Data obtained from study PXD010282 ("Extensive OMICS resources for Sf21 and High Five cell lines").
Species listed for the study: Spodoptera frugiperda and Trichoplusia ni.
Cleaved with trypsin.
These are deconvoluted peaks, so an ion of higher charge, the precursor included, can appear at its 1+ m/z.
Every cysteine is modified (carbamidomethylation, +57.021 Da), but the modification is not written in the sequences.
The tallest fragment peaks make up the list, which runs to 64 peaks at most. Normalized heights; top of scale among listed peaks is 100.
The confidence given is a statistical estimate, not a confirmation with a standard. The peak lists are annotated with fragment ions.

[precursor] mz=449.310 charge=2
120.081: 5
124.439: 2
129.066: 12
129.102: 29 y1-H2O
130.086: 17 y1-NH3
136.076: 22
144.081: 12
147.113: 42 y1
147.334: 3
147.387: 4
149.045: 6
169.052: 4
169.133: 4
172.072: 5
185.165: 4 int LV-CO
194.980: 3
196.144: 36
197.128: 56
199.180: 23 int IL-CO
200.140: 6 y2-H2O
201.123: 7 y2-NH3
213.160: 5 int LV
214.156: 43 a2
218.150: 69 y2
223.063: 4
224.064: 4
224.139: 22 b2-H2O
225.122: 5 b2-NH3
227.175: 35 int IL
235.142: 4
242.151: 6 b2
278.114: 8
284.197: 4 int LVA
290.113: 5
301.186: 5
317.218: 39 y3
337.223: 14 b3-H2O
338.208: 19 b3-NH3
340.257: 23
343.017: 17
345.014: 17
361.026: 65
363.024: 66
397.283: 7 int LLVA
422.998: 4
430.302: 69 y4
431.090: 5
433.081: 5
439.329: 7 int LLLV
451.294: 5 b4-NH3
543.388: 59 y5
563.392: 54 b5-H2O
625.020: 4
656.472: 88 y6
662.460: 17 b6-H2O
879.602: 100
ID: QILLLVAK
Probability correct: 0.99
Mods: none
Monoisotopic mass: 896.6059 Da
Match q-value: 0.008